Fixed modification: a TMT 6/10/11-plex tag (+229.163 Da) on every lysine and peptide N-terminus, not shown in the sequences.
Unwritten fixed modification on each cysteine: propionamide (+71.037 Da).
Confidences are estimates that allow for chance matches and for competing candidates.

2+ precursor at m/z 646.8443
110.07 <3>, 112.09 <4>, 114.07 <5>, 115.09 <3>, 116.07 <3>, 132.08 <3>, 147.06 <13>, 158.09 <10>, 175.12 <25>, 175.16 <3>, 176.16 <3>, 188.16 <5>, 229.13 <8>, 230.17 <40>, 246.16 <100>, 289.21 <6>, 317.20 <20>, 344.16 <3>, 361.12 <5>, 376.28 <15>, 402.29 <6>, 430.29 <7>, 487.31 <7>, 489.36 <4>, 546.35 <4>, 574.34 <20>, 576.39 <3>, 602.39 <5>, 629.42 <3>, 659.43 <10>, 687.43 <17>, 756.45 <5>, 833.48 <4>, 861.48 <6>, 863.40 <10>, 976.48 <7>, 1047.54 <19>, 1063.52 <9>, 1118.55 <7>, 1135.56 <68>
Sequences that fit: {"SIGSLCADAR": 0.99}
Bond coverage: 8 of 9 | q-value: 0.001 | Protein match: Myelin proteolipid protein (Plp1, P60202) | Residues: 196-205 | Order not shown by the fragments: A7-D8
Marked peaks: 112.09: R-NH3 immonium, 158.09: y(1)-NH3, 175.12: y(1), 229.13: y(2)-NH3, 230.17: cleaved tag, 246.16: y(2), 289.21: a(1), 317.20: b(1), 344.16: y(3)-NH3, 361.12: internal CAD, 402.29: a(2), 430.29: b(2), 487.31: b(3), 546.35: a(4), 574.34: b(4), 659.43: a(5), 687.43: b(5), 833.48: a(6), 861.48: b(6), 863.40: y(8), 976.48: y(9), 1047.54: b(8)

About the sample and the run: The biological material was derived from Mus musculus. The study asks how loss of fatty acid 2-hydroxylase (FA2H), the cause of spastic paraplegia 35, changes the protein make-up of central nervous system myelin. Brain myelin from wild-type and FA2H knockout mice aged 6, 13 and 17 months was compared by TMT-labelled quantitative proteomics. Recorded for this sample: material: brain myelin; mixed conditions: wild type and FA2H knockout at 6, 13 and 17 months. Peptides were produced with trypsin as the protease. Instrument = LTQ Orbitrap Velos. Peaks come from MaxQuant's processed lists, in which most multiply charged fragments are given as 1+.